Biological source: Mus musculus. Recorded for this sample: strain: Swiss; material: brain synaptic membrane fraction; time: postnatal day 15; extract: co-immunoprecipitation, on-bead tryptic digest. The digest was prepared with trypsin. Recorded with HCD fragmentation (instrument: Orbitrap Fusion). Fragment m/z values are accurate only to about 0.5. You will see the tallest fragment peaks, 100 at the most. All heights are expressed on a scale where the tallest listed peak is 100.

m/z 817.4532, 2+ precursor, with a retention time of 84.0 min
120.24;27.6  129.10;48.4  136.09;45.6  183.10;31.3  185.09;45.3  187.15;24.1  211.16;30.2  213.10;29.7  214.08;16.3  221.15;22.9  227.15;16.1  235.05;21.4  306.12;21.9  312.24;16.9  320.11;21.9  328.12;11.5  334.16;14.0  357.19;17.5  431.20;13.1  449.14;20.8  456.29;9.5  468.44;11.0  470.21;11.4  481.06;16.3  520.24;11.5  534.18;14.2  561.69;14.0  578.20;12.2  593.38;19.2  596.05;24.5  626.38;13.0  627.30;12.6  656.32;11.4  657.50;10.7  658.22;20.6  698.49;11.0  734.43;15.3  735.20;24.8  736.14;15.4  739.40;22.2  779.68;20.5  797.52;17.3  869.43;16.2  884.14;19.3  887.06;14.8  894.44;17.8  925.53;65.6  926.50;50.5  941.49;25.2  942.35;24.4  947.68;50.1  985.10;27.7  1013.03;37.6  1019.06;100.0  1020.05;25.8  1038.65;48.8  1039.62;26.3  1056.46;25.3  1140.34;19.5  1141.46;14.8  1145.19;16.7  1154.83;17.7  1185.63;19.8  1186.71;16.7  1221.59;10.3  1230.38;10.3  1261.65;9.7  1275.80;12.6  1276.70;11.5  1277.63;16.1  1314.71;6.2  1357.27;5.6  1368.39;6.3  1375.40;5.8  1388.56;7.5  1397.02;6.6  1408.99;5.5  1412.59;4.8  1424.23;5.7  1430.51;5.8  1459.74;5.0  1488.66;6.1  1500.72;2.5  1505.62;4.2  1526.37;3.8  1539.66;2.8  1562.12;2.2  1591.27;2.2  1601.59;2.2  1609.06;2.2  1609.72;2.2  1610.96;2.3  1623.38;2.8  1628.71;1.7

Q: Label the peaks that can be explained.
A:
y3 +PLK 357.19
y4 +L 470.21
y5 +R 626.38
y6 +L 739.40
y8 +GE 925.53
y9 +L 1038.65
y10 +F 1185.63
y10 2+ 593.38
y11 +E 1314.71
b3 +FGD 320.11
b4 +E 449.14
b5 +F 596.05
b11 1277.63
y1-H2O 129.10
y12-NH3 1412.59
b2-H2O 187.15
b4-H2O 431.20
b5-H2O 578.20
a13 1459.74
y9 M+1 1039.62
y10 M+1 1186.71

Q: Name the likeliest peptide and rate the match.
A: FGDEFLGELRLPLK
Confidence in the match: 99%
Alternatives: n/a